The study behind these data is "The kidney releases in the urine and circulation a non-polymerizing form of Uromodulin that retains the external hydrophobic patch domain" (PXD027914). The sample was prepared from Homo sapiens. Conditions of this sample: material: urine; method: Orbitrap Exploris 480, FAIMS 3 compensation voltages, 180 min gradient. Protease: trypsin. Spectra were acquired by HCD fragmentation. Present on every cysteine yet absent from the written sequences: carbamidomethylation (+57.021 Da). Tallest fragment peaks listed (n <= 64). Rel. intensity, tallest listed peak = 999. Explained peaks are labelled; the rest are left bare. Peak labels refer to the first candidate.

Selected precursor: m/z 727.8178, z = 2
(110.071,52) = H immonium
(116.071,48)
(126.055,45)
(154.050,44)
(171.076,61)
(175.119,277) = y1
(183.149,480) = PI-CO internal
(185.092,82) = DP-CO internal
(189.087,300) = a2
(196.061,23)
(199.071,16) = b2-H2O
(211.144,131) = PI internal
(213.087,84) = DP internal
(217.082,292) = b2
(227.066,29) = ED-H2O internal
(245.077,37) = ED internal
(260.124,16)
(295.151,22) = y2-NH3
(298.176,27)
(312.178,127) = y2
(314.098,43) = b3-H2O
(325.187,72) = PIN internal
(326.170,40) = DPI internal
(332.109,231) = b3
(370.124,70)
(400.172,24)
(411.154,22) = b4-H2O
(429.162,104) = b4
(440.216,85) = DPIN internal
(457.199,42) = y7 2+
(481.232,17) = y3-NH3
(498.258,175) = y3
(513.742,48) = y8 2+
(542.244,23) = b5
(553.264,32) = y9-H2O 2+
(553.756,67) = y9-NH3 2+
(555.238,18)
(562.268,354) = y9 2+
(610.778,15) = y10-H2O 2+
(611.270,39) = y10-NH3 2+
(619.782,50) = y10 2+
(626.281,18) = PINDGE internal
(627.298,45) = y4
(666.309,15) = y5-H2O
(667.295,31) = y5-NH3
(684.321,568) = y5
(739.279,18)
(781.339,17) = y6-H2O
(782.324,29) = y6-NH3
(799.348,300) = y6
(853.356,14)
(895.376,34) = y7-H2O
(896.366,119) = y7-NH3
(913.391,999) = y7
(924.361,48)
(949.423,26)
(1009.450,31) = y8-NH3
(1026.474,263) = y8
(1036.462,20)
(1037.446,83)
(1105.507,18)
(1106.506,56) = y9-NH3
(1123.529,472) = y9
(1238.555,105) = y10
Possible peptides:
1. SEDPINDGEWHR [0.99]
Mods: none; Chemical formula: C61H87N19O23; Calculated mass: 1453.6222 Da; Precursor mass error: -0.8 ppm; Backbone bonds with an ion: 10 of 11; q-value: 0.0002; Neutral mass: 1453.621 Da